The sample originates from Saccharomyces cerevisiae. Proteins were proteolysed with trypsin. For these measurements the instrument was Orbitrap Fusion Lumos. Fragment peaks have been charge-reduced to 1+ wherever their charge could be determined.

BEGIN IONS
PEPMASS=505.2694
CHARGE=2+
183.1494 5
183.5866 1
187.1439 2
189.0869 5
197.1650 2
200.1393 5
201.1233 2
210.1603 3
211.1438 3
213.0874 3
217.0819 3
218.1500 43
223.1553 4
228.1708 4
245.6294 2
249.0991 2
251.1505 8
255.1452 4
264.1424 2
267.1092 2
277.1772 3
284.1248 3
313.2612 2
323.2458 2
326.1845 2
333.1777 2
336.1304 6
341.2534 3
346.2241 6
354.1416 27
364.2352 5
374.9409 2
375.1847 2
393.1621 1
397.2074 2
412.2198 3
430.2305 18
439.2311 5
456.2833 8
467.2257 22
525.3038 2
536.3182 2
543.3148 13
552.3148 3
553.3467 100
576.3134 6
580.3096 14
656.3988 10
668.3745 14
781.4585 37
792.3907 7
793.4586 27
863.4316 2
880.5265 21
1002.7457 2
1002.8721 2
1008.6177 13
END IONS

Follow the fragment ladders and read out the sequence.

The 2+ precursor ion, m/z 505.2694, has neutral mass 1008.524 Da.

y series, read from the C-terminus, beginning at water plus a proton (19.018):
y2 218.1500: +199.1322 = a gap (could be A + K, in either order)
y3 333.1777: +115.0277 = D
y4 430.2305: +97.0528 = P
y5 543.3148: +113.0843 = L/I
y6 656.3988: +113.0840 = L/I
y7 793.4586: +137.0598 = H
From the last y ion to the intact peptide (MH+): 216.07 = a gap (could be D + T, or E + S, in either order)

b-ion series, N-terminus onward, starting at 1.007 (a proton):
b2 217.0819: +216.0746 = a gap (could be C + L/I, or D + T, or E + S, in either order)
b3 354.1416: +137.0597 = H
b4 467.2257: +113.0841 = L/I
b5 580.3096: +113.0839 = L/I
b7 792.3907: +212.0811 = a gap (could be D + P, in either order)
b8 863.4316: +71.0409 = A
Gap from the last b ion to MH+ - H2O: 128.09 = K

What the steps support is (216.0746 Da)HLLPDAK; they leave the rest open. Read L as L or I.

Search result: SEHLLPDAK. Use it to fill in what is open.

216.0746 = SE (calculated 216.075)
Whole peptide: calculated 1008.524 Da, measured 1008.524.

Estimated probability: 99%
Annotated peaks: y2 = 218.1500 | b3 = 354.1416 | y7 = 793.4586 | b4 = 467.2257 | y4 = 430.2305 | b5 = 580.3096 | y5 = 543.3148 | y6 = 656.3988 | internal HL = 251.1505 | b7 = 792.3907 | b3-H2O = 336.1304 | internal LP-CO = 183.1494 | internal HLL = 364.2352 | y2-H2O = 200.1393 | a2 = 189.0869 | a4 = 439.2311 | internal HL-CO = 223.1553 | internal PDA = 284.1248 | internal LP = 211.1438 | internal PD = 213.0874 | a5 = 552.3148 | y4-H2O = 412.2198 | b2 = 217.0819 | y5-H2O = 525.3038 | internal LPDA = 397.2074 | internal EH-H2O = 249.0991 | y2-NH3 = 201.1233 | y3 = 333.1777 | b8 = 863.4316 | internal EH = 267.1092